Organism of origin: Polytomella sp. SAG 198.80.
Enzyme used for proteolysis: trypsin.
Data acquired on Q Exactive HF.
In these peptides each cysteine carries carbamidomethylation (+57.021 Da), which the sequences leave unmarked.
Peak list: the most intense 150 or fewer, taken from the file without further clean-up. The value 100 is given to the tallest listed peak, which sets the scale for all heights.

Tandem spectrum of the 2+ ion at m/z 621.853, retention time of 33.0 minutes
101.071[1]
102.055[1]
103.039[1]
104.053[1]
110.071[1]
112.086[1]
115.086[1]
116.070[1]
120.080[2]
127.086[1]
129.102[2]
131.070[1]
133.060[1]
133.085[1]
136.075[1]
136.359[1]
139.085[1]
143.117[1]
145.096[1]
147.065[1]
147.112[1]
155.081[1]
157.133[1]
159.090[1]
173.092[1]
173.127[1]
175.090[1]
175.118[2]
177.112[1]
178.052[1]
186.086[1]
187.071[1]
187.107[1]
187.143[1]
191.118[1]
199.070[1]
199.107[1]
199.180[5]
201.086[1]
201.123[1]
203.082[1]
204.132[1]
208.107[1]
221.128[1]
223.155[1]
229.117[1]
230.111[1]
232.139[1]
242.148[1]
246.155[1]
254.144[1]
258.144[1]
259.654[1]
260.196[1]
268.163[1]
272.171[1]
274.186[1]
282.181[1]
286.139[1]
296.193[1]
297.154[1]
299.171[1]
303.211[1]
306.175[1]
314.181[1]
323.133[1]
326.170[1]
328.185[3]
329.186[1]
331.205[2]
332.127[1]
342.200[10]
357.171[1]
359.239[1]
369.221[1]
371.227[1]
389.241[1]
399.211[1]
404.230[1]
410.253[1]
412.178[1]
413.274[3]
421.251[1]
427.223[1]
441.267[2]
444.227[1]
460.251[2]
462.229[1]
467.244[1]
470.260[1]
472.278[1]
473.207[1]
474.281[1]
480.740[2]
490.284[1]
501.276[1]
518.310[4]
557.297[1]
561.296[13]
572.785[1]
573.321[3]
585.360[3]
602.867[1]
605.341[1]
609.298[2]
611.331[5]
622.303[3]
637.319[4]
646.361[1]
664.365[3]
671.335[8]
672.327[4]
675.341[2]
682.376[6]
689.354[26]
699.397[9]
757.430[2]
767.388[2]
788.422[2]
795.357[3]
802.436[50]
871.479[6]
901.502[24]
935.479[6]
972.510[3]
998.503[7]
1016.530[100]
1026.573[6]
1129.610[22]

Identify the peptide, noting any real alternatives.
ILDVLQTEVGR
Estimated confidence: firm

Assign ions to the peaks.
mz,ion
101.071,immonium Q
102.055,immonium E
112.086,immonium R-NH3
175.118,y1
199.180,a2
201.123,int(LD-CO)
229.117,int(LD)
230.111,int(QT)
232.139,y2
242.148,int(LQ)
286.139,int(EVG)
314.181,y3-NH3
328.185,int(LDV)
329.186,int(LDV) isotope
331.205,y3
342.200,b3
413.274,a4
441.267,b4
460.251,y4
561.296,y5
671.335,y6-H2O
672.327,y6-NH3
689.354,y6
802.436,y7
901.502,y8
1016.530,y9
1129.610,y10

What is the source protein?
Sulfate-binding protein (PPAR00522_LOCUS17177, A0A7S0VE21, Polytomella parva), residues 403 to 413.

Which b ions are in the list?
b3 and b4.

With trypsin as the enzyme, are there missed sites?
None present.